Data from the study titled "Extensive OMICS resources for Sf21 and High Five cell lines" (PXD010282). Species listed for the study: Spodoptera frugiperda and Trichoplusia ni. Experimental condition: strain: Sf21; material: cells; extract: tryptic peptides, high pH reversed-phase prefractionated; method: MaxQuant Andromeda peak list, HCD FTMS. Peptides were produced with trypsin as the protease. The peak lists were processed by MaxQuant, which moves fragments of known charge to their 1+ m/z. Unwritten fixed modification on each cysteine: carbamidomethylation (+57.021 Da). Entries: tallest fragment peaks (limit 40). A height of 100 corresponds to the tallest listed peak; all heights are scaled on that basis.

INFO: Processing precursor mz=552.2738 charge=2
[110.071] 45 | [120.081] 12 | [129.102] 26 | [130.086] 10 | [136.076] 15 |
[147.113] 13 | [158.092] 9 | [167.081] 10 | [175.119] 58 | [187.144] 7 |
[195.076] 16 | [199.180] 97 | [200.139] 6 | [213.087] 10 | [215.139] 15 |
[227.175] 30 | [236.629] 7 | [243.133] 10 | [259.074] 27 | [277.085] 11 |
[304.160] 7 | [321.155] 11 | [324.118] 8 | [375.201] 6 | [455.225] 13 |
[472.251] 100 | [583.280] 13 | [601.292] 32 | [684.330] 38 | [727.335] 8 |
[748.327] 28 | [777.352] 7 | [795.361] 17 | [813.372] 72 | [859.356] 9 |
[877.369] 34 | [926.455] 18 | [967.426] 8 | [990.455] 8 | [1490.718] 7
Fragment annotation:
158.092 y1-NH3
175.119 y1
199.180 a2
215.139 LE-CO internal
227.175 b2
236.629 y4^2
243.133 LE internal
259.074 EM(ox)-H2O internal
277.085 EM(ox) internal
304.160 y2
375.201 y3
455.225 y4-NH3
472.251 y4
583.280 y5-H2O
601.292 y5
684.330 y6-CH4SO
748.327 y6
813.372 y7-CH4SO
859.356 y7-H2O
877.369 y7
926.455 y8-CH4SO
990.455 y8
Likeliest peptide: LLEM(ox)EPAER
Conf.: high
Modified residues: oxidation on M4
Molecular formula: C46H78N12O17S
Stretches of unproven order: none